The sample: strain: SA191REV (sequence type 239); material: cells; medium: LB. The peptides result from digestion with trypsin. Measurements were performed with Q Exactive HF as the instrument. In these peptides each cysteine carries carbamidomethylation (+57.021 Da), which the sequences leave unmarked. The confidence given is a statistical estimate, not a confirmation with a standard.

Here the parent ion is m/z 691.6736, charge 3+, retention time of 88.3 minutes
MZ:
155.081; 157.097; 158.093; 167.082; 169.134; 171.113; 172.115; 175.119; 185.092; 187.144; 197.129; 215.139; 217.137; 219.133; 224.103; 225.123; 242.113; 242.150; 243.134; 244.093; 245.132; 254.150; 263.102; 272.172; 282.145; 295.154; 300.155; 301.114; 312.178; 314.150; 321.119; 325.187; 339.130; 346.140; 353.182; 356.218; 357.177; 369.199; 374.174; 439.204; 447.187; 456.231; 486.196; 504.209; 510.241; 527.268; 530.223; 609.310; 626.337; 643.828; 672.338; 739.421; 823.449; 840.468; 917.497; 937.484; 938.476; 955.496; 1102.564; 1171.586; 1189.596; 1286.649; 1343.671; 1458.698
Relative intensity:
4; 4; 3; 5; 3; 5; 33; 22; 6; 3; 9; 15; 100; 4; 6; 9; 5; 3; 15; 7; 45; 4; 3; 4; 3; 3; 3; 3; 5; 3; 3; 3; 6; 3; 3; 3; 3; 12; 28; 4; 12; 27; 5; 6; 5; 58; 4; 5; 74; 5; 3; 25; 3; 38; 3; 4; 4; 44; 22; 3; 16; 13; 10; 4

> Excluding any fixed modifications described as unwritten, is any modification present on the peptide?
No modification to report.

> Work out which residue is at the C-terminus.
Arginine [R].

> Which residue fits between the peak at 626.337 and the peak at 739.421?
Measured gap 113.084 versus residue mass 113.084: a match to leucine or isoleucine (L/I).

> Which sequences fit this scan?
MLELGADGPSFDTIVASGHR (0.99)

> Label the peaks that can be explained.
155.081	internal GP
157.097	internal PS-CO
158.093	y1-NH3
167.082	internal PS-H2O
171.113	internal LG
175.119	y1
185.092	internal PS
187.144	internal TI-CO
197.129	internal TI-H2O
215.139	internal TI
217.137	a2
224.103	internal GPS-H2O
225.123	internal LE-H2O
242.113	internal GPS
242.150	internal LGA
243.134	internal LE
244.093	internal GAD
245.132	b2
263.102	internal FD
282.145	internal ELG-H2O
295.154	y2-NH3
300.155	internal ELG
301.114	internal GADG
312.178	y2
356.218	internal LEL
357.177	internal LGAD
369.199	y3
374.174	b3
439.204	y4-NH3
447.187	internal PSFD
456.231	y4
510.241	y5-NH3
527.268	y5
609.310	y6-NH3
626.337	y6
643.828	y12^2
672.338	y13^2
739.421	y7
823.449	y8-NH3
840.468	y8
937.484	y9-H2O
938.476	y9-NH3
955.496	y9
1102.564	y10
1171.586	y11-H2O
1189.596	y11
1286.649	y12
1343.671	y13
1458.698	y14